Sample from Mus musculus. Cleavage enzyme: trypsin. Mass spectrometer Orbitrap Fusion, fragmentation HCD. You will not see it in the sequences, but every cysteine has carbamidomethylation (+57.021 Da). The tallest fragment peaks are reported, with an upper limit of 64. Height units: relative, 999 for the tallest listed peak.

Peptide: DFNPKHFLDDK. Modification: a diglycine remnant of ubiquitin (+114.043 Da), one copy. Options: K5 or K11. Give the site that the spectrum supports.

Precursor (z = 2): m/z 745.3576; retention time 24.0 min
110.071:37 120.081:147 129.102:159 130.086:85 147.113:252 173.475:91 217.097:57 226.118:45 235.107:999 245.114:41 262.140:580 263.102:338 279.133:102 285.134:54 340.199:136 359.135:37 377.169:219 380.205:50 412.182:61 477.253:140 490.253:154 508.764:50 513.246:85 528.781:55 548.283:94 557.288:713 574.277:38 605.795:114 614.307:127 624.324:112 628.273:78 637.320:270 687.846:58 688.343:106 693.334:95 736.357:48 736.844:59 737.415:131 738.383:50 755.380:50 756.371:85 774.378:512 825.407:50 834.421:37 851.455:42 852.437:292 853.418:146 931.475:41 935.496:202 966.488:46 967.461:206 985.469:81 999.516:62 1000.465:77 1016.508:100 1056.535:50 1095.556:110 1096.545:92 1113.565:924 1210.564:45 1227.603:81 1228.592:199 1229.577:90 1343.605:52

The modification is placed on K5, which gives DFNPK[GG]HFLDDK. Ion evidence (y2 at 262.140, y5 at 637.320 and y6 at 774.378) fits K5, not K11.

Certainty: high, 99%
Interpreted peaks: y1 at 147.113, y2 at 262.140, y3 at 377.169, y4 at 490.253, y5 at 637.320, y6 at 774.378, y7 at 1016.508, y7^2 at 508.764, y9 at 1227.603, y9^2 at 614.307, y10^2 at 687.846, b2 at 263.102, b7 at 1000.465, b8 at 1113.565, b8^2 at 557.288, b9 at 1228.592, b10 at 1343.605, y1-H2O at 129.102, y1-NH3 at 130.086, y2-NH3 at 245.114, y6-H2O at 756.371, y8-NH3 at 1096.545, b3-H2O at 359.135, b8-H2O at 1095.556, b8-H2O^2 at 548.283, b9-H2O at 1210.564, b9-H2O^2 at 605.795, a2 at 235.107, precursor-H2O^2 at 736.357, precursor-NH3^2 at 736.844, HF internal at 285.134, PK[GG] internal at 340.199, K[GG]H internal at 380.205, HFLD internal at 513.246, PK[GG]HF internal at 624.324, PK[GG]HFL internal at 737.415, PK[GG]HFLD internal at 852.437, imm. H at 110.071, imm. F at 120.081